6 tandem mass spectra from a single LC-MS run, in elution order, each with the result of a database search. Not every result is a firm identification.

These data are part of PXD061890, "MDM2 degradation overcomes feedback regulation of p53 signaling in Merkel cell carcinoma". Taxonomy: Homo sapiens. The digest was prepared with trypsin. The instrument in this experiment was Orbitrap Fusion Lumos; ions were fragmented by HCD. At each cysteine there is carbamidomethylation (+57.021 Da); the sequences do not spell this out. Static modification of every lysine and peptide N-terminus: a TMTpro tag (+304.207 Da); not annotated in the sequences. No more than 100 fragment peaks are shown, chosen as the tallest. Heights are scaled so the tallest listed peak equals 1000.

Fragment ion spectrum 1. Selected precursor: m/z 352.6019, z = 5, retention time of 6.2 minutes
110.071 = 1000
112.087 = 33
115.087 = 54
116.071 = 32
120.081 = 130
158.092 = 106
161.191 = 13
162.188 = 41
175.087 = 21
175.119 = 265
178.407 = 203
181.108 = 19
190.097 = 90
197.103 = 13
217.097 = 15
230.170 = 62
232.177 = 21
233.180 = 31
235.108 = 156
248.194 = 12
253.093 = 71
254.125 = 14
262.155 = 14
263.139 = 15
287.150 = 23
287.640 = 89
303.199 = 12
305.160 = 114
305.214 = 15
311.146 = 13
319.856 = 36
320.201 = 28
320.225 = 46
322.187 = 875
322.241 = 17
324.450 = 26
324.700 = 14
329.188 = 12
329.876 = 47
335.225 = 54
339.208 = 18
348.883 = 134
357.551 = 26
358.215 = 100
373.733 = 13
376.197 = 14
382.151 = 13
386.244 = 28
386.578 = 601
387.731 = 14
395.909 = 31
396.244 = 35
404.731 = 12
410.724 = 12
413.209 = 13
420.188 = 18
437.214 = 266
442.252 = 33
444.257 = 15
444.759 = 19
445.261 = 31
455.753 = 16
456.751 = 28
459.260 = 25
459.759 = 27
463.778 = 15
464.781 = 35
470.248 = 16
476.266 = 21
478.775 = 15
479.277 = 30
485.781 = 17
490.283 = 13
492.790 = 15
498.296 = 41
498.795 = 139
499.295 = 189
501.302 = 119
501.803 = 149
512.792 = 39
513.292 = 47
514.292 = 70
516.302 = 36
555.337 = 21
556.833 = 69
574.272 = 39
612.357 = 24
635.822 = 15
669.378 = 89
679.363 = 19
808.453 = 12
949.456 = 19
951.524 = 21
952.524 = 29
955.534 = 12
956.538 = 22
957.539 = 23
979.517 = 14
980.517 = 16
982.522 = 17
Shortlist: not identified

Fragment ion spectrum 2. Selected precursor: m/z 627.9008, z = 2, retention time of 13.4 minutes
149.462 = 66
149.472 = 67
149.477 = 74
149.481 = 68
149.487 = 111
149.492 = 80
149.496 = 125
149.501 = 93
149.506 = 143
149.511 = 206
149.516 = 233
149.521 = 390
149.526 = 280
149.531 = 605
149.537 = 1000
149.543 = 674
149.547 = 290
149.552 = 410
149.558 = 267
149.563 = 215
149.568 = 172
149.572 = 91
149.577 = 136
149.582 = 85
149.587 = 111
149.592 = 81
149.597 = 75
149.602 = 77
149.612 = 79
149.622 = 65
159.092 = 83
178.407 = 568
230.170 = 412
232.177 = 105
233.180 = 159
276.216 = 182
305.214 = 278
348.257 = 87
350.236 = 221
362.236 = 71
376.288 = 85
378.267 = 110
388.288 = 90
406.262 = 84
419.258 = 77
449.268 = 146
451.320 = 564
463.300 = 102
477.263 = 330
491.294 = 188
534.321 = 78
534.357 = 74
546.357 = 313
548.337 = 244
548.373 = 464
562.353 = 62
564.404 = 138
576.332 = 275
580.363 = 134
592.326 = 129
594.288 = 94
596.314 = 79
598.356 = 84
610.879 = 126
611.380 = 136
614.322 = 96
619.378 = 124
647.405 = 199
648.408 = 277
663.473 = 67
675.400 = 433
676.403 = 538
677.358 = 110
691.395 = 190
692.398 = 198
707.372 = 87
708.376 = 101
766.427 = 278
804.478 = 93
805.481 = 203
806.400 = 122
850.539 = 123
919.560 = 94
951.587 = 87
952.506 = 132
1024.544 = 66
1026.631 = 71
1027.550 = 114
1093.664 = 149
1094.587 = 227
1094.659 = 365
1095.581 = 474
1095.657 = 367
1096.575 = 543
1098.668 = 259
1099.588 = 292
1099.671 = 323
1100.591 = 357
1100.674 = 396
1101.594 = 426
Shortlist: none found

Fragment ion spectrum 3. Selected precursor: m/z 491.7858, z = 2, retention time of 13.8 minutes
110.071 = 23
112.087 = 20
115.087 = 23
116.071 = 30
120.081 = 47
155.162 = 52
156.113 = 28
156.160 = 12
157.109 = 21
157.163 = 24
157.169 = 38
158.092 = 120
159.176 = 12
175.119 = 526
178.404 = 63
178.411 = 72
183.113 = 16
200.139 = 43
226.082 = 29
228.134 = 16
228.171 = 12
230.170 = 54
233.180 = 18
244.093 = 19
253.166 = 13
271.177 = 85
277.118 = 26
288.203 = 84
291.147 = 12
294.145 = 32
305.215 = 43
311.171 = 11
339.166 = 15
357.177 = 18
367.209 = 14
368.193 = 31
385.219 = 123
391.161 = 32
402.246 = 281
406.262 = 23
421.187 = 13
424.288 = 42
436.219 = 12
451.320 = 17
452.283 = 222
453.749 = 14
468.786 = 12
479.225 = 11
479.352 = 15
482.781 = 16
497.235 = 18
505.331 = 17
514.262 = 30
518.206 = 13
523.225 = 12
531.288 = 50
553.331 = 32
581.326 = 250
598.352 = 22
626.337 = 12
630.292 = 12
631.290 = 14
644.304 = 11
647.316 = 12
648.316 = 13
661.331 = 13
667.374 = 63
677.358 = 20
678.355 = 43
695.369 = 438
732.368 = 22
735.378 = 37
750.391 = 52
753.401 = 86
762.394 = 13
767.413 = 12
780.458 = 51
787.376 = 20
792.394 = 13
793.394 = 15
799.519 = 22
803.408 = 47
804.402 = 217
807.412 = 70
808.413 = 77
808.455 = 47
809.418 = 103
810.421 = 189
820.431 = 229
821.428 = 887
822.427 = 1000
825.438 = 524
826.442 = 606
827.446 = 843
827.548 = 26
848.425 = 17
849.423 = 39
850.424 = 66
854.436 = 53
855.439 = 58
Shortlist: unidentified

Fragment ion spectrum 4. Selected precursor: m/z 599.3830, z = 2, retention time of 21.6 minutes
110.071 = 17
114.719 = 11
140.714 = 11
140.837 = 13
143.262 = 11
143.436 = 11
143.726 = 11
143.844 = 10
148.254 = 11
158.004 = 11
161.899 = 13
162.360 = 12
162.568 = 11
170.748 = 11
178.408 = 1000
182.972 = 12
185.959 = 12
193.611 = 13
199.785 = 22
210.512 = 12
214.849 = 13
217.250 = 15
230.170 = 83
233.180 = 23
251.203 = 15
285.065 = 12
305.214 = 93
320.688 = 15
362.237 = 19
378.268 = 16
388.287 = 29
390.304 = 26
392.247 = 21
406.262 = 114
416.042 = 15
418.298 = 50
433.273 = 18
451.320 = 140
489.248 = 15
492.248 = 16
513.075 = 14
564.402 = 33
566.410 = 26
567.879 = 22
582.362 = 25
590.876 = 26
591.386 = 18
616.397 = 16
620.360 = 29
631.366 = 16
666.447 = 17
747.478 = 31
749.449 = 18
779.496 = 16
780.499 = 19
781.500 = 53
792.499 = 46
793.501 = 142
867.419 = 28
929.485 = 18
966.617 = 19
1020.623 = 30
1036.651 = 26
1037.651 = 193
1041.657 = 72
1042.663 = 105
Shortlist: unassigned

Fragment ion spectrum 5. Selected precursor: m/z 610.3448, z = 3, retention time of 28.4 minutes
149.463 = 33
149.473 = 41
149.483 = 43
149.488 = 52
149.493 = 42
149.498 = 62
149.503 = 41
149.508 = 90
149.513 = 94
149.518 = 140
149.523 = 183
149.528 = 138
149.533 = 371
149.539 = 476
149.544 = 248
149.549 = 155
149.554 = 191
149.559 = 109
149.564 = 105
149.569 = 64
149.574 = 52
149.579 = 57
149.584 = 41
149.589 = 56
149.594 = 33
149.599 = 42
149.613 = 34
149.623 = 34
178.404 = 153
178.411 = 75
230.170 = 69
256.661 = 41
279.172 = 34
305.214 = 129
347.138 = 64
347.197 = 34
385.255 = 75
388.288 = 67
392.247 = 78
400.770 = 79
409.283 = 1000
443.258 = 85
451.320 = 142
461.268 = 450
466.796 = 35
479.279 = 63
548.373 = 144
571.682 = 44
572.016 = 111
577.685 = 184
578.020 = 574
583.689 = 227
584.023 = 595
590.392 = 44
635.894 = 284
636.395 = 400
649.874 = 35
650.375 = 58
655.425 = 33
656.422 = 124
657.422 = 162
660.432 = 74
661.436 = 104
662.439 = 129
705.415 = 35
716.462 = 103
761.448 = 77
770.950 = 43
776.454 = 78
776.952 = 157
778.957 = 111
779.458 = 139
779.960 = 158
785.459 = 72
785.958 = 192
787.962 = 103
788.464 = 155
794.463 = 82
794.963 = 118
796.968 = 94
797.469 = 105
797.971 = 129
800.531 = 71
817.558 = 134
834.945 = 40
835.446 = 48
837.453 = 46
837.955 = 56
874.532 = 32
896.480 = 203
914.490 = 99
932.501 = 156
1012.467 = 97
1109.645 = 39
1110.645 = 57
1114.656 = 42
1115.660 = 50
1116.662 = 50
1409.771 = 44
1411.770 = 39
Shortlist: not identified

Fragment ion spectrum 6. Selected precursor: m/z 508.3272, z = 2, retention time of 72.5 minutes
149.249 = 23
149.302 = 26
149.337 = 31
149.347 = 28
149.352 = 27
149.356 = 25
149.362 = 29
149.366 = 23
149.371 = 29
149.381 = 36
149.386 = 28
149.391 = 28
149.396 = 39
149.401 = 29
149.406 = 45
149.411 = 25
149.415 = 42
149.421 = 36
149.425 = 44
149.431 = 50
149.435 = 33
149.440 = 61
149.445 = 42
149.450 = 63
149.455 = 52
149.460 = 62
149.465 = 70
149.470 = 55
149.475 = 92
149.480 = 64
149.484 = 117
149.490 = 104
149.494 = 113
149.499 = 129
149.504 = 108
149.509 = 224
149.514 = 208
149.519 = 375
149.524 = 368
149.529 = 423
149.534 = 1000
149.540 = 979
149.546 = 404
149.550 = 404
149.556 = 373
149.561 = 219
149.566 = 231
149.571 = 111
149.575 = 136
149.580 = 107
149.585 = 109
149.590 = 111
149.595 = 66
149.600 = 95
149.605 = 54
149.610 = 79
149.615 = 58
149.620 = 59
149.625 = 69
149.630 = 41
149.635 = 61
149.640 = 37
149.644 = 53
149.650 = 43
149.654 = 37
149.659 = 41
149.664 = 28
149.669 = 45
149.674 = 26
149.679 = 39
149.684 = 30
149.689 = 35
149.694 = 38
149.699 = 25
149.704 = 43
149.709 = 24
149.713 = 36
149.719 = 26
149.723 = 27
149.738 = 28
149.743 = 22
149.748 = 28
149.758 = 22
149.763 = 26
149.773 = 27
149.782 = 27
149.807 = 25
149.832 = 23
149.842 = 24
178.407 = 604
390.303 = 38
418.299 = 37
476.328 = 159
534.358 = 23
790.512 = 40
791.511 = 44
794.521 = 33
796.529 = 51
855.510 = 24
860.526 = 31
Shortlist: no confident match